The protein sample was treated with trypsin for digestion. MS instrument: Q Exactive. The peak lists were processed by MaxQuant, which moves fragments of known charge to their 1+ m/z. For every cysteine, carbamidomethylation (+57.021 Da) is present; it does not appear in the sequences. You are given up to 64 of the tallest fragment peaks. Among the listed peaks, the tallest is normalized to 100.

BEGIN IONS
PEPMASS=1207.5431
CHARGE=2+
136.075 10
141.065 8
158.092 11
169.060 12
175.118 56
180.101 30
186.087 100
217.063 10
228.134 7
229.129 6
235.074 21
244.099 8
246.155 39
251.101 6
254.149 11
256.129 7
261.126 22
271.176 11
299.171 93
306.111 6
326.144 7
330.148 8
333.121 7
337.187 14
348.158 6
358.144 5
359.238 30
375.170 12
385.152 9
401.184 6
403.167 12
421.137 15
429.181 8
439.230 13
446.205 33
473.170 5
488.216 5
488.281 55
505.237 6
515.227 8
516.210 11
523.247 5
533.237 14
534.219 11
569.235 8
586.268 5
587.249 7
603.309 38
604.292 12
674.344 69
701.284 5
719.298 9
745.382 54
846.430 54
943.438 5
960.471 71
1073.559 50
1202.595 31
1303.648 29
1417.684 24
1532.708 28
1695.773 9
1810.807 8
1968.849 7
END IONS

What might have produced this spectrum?
ANLM[Oxidation]SADYDNTELNTAADELAR, probability 0.99

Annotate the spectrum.
136.08	Imm-Y
158.09	a2
169.06	b2-17
175.12	y1
186.09	b2
217.06	int(M[Oxidation]S-18)
228.13	int(NL)
229.13	y2-17
235.07	int(M[Oxidation]S)
246.16	y2
261.13	int(LM[Oxidation])
271.18	a3
299.17	b3
306.11	int(M[Oxidation]SA)
330.15	int(LM[Oxidation]S-18)
348.16	int(LM[Oxidation]S)
359.24	y3
375.17	int(NLM[Oxidation])
421.14	int(M[Oxidation]SAD)
429.18	b4-17
446.21	b4
488.28	y4
515.23	b5-18
516.21	b5-17
533.24	b5
586.27	b6-18
587.25	b6-17
603.31	y5
674.34	y6
701.28	b7-18
719.30	b7
745.38	y7
846.43	y8
943.44	y9-17
960.47	y9
1073.56	y10
1202.60	y11
1303.65	y12
1417.68	y13
1532.71	y14
1695.77	y15
1810.81	y16

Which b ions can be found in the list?
b2, b3, b4, b5 and b7.

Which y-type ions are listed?
y1, y2, y3, y4, y5, y6, y7, y8, y9, y10, y11, y12, y13, y14, y15 and y16.